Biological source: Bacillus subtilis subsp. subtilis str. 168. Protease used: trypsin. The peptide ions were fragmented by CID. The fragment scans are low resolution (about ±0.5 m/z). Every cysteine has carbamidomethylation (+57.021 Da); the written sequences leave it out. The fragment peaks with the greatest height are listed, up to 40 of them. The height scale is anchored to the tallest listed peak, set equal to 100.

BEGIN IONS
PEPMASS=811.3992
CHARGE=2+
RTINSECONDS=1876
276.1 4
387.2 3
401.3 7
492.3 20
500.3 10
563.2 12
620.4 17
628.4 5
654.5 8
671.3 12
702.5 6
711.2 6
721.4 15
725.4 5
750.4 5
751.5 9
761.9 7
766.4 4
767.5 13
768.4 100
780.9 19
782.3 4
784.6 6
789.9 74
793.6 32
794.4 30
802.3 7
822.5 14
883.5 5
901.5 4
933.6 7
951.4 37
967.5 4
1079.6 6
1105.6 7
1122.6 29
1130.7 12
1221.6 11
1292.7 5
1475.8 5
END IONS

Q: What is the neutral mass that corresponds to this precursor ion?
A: 1620.784 Da, i.e. (m/z − 1.00728) × 2.

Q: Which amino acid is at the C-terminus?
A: Residue: lysine (K).

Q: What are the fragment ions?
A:
- 276.1: y2 +EK
- 492.3: y4 +SE
- 563.2: y5 +A
- 620.4: y6 +G
- 721.4: y7 +T
- 822.5: y8 +T
- 951.4: y9 +E
- 1122.6: y10 +K(+43.01)
- 1221.6: y11 +V
- 1292.7: y12 +A
- 761.9: y14^2 +TE
- 401.3: b4
- 500.3: b5 +V
- 671.3: b6 +K(+43.01)
- 901.5: b8 +ET
- 1130.7: b11 +TGA
- 1475.8: b14 +SEE
- 387.2: y3-H2O
- 933.6: y9-H2O
- 1105.6: y10-NH3
- 702.5: y13-H2O^2
- 654.5: b6-NH3
- 782.3: b7-H2O
- 883.5: b8-H2O

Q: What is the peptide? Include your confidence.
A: VTEAVK(+43.01)ETTGASEEK
Confidence in the match: good, 90%

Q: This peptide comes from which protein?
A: 2-hydroxymuconate tautomerase (ywhB, P70994), residues 24 to 38.

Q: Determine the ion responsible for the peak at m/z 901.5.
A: Identity of m/z 901.5: b8 - the first 8 residues (VTEAVKET), charge 1+.

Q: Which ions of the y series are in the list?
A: y2, y4, y5, y6, y7, y8, y9, y10, y11, y12 and y14.